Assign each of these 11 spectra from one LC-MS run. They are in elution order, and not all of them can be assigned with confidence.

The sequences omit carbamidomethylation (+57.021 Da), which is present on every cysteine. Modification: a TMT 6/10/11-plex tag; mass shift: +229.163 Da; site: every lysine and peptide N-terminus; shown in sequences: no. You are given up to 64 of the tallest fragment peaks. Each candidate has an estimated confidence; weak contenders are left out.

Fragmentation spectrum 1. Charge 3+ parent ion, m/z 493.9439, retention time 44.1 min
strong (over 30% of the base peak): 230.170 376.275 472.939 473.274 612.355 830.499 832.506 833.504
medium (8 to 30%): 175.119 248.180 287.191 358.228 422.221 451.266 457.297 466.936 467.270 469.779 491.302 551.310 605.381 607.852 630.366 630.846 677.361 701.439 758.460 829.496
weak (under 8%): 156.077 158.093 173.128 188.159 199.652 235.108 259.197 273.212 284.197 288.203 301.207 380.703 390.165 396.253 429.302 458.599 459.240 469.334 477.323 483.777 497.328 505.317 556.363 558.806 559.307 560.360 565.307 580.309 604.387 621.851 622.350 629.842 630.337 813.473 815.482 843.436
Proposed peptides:
* AGVLTMPEYLR as its M+1 isotope, moderate, 65%
Annotated peaks: [(230.17, "whole tag"), (677.36, "y5"), (457.30, "b3"), (175.12, "y1"), (358.23, "b2"), (451.27, "y3"), (429.30, "a3"), (158.09, "y1-NH3"), (301.21, "b1"), (580.31, "y4"), (273.21, "a1"), (288.20, "y2")]

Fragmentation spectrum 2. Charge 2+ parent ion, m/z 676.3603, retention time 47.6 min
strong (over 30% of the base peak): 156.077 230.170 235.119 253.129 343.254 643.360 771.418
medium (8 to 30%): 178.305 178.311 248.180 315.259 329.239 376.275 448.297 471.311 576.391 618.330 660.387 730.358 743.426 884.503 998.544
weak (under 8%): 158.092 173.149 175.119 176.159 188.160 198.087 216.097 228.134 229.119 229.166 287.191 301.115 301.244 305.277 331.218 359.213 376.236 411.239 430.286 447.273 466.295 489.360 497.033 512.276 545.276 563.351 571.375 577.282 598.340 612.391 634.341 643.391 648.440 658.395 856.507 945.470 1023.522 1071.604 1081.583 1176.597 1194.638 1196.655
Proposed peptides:
* LQGDQINTPH, very high, 99%
Annotated peaks: [(230.17, "whole tag"), (643.36, "b4"), (771.42, "b5"), (235.12, "y2-H2O"), (253.13, "y2"), (343.25, "b1"), (156.08, "y1"), (998.54, "b7"), (315.26, "a1"), (471.31, "b2"), (884.50, "b6"), (743.43, "a5"), (856.51, "a6"), (1196.66, "b9"), (1081.58, "b8-H2O"), (301.12, "QGD internal")]

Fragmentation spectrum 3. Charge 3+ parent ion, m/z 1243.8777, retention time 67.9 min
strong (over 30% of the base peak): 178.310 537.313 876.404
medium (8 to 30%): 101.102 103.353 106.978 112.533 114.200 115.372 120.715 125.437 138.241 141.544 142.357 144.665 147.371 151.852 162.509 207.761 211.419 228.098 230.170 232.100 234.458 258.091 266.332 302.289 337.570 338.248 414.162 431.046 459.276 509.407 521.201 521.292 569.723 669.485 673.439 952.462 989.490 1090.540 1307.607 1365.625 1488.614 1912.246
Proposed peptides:
* TQAGCEITCPDNSHYELCGPPCPASCPPPAR as its M+1 isotope, low, 60%
Annotated peaks: [(537.31, "y5"), (876.40, "b6"), (414.16, "PDNS internal"), (952.46, "y9"), (989.49, "b7"), (230.17, "whole tag"), (459.28, "b2"), (1090.54, "b8")]

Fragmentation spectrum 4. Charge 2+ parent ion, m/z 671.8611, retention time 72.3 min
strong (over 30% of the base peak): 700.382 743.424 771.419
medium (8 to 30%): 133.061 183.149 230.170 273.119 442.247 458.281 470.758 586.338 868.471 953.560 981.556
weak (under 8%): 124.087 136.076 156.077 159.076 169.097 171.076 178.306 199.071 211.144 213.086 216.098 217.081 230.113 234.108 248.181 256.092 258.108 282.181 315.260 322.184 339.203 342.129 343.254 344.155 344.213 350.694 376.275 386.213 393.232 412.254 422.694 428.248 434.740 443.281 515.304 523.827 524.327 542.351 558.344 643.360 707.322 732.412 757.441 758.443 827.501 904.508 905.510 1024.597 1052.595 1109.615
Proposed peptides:
* LDQGGAPLAGTN, very high, 99%
Annotated peaks: [(771.42, "b6"), (700.38, "b5"), (743.42, "a6"), (230.17, "whole tag"), (458.28, "b2"), (981.56, "b8"), (273.12, "y3-H2O"), (953.56, "a8"), (183.15, "PL-CO internal"), (133.06, "y1"), (868.47, "b7"), (586.34, "b3"), (343.25, "b1"), (211.14, "PL internal"), (216.10, "y2-H2O"), (643.36, "b4"), (344.16, "y4-H2O"), (282.18, "APL internal"), (234.11, "y2"), (1052.60, "b9"), (315.26, "a1"), (217.08, "y2-NH3"), (230.11, "AGT internal"), (159.08, "GT internal"), (169.10, "AP internal"), (339.20, "GAPL internal"), (1109.62, "b10"), (558.34, "a3"), (1024.60, "a9")]

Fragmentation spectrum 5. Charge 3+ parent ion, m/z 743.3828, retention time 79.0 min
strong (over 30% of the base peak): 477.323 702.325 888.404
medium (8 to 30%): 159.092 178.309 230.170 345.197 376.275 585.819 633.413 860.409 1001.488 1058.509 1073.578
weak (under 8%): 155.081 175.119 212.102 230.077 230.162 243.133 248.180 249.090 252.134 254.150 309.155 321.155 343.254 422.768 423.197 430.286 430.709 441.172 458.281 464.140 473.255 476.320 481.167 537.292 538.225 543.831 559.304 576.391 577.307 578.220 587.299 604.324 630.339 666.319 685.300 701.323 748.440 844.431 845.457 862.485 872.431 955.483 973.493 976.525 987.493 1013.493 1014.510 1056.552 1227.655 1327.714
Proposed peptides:
* DQNDWIGPPNNN(deam)GVTK, very high, 99%
Annotated peaks: [(702.33, "b4"), (888.40, "b5"), (477.32, "y2"), (633.41, "y4"), (230.17, "whole tag"), (1058.51, "b7"), (1073.58, "y8"), (860.41, "a5"), (376.28, "y1"), (1001.49, "b6"), (585.82, "y9++"), (345.20, "b1"), (159.09, "imm W"), (748.44, "y5"), (1056.55, "y8-NH3"), (862.49, "y6"), (587.30, "b3"), (576.39, "y3"), (973.49, "a6"), (976.53, "y7"), (155.08, "GP internal"), (473.26, "b2"), (537.29, "y8++"), (309.16, "PPN internal"), (538.23, "PPNNN(deam) internal"), (212.10, "PN internal"), (1227.66, "y10"), (577.31, "y9-NH3++"), (441.17, "PNNN(deam) internal"), (685.30, "b4-NH3"), (559.30, "a3"), (252.13, "GPP internal"), (845.46, "y6-NH3"), (230.08, "ND internal"), (423.20, "PPNN internal"), (230.16, "y2-H2O++")]

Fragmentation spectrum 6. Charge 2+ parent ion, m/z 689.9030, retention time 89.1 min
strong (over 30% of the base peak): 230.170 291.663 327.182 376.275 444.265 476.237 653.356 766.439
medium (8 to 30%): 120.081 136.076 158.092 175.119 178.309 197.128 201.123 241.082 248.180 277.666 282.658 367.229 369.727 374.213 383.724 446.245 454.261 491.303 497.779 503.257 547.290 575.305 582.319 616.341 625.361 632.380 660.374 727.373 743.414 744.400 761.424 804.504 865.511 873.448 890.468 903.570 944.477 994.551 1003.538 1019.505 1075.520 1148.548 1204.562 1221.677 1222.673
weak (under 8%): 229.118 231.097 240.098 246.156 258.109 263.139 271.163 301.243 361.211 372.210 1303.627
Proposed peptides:
* MDVISIDK, moderate, 65%
Annotated peaks: [(230.17, "whole tag"), (376.28, "y1"), (476.24, "b2"), (575.31, "b3"), (1003.54, "b7"), (804.50, "y5"), (491.30, "y2"), (903.57, "y6"), (361.21, "b1")]

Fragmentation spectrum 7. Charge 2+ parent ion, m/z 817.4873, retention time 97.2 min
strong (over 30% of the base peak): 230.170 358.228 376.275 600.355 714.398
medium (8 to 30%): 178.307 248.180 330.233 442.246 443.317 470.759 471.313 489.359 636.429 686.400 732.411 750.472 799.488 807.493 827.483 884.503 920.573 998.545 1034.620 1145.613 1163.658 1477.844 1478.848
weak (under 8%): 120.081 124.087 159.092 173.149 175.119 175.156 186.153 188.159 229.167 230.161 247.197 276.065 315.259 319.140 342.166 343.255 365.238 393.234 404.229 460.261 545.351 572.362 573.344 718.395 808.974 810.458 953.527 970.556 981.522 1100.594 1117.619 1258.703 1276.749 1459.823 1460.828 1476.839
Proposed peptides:
* QLENIGNFIK, very high, 99%
Annotated peaks: [(230.17, "whole tag"), (714.40, "b4"), (376.28, "y1"), (358.23, "b1"), (600.36, "b3"), (330.23, "a1"), (807.49, "y5"), (471.31, "b2"), (489.36, "y2"), (998.55, "b7"), (1145.61, "b8"), (1034.62, "y7"), (636.43, "y3"), (443.32, "a2"), (884.50, "b6"), (799.49, "a5"), (1163.66, "y8"), (750.47, "y4"), (920.57, "y6"), (686.40, "a4"), (827.48, "b5"), (1276.75, "y9"), (572.36, "a3"), (319.14, "GNF internal"), (808.97, "precursor-NH3++"), (1117.62, "a8"), (970.56, "a7"), (981.52, "b7-NH3"), (120.08, "imm F"), (810.46, "b5-NH3"), (1258.70, "b9")]

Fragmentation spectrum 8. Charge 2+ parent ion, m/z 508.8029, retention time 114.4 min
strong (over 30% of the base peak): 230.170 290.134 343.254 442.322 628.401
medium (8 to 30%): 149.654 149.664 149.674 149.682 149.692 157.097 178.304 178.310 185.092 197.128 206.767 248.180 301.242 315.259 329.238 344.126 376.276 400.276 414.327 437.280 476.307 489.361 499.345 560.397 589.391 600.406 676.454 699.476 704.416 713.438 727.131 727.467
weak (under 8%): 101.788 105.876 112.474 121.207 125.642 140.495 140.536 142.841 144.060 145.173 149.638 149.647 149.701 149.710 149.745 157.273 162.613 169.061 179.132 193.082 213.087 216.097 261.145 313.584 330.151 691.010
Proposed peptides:
* LVWVPSS, high, 90%
Annotated peaks: [(442.32, "b2"), (628.40, "b3"), (230.17, "whole tag"), (343.25, "b1"), (290.13, "y3"), (727.47, "b4"), (600.41, "a3"), (315.26, "a1"), (699.48, "a4"), (414.33, "a2"), (193.08, "y2")]

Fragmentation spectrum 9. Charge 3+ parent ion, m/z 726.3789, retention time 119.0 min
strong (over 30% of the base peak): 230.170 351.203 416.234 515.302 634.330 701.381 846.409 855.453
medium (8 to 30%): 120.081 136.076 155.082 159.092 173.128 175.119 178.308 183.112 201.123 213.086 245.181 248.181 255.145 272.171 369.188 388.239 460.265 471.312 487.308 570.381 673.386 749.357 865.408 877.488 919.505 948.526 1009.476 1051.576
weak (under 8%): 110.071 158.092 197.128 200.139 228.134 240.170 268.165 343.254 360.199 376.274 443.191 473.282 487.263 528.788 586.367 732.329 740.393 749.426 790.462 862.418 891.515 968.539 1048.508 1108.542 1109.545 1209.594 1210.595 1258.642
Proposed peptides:
* GEVWPGLTVYPDFTNPR, very high, 99%
Annotated peaks: [(701.38, "b4"), (515.30, "b3"), (846.41, "y7"), (416.23, "b2"), (634.33, "y5"), (230.17, "whole tag"), (855.45, "b6"), (1009.48, "y8"), (487.31, "a3"), (673.39, "a4"), (159.09, "imm W"), (749.36, "y6"), (272.17, "y2"), (155.08, "PG internal"), (255.15, "y2-NH3"), (175.12, "y1"), (136.08, "imm Y"), (1051.58, "b8-H2O"), (213.09, "PD internal"), (183.11, "TV-H2O internal"), (173.13, "TV-CO internal"), (369.19, "y3-NH3"), (388.24, "a2"), (201.12, "TV internal"), (120.08, "imm F"), (1109.55, "y9 M+1"), (268.17, "PGL internal"), (1108.54, "y9"), (1210.60, "y10 M+1"), (732.33, "y6-NH3"), (487.26, "y4"), (158.09, "y1-NH3"), (1209.59, "y10"), (968.54, "b7")]

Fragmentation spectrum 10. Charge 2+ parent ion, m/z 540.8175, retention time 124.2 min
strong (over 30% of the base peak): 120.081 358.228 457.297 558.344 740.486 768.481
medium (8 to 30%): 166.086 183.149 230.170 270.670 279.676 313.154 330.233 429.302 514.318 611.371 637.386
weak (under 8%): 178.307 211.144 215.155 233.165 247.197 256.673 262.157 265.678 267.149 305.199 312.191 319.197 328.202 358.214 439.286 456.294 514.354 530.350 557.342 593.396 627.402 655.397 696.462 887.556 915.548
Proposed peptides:
* QVTPLFF, very high, 99%
Annotated peaks: [(558.34, "b3"), (768.48, "b5"), (358.23, "b1"), (120.08, "imm F"), (457.30, "b2"), (740.49, "a5"), (166.09, "y1"), (313.15, "y2"), (330.23, "a1"), (429.30, "a2"), (230.17, "whole tag"), (637.39, "b4-H2O"), (183.15, "PL-CO internal"), (655.40, "b4"), (211.14, "PL internal"), (530.35, "a3"), (887.56, "a6"), (627.40, "a4"), (915.55, "b6"), (358.21, "PLF internal"), (439.29, "b2-H2O"), (312.19, "TPL internal")]

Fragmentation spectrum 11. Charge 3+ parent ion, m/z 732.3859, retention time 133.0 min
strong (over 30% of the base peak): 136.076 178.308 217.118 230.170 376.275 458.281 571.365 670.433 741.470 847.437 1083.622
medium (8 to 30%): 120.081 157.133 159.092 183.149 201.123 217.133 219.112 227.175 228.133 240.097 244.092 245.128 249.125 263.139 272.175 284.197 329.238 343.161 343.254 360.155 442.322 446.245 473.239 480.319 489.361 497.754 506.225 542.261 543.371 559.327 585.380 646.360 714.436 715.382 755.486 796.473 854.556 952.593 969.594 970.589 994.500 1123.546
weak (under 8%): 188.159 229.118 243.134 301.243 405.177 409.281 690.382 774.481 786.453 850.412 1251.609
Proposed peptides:
* SELSSNFEQVILGLMTPT, high, 90%
Annotated peaks: [(230.17, "whole tag"), (217.12, "y2"), (847.44, "b6"), (120.08, "imm F"), (646.36, "b4"), (559.33, "b3"), (1123.55, "b8"), (715.38, "b5-H2O"), (446.25, "b2"), (994.50, "b7"), (1251.61, "b9")]

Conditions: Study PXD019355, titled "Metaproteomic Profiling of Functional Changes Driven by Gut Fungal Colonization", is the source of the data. Organism(s): Mus musculus. The sample: material: jejunal tissue. Digestion protease: trypsin. Fragmentation: HCD; instrument: Orbitrap Fusion Lumos.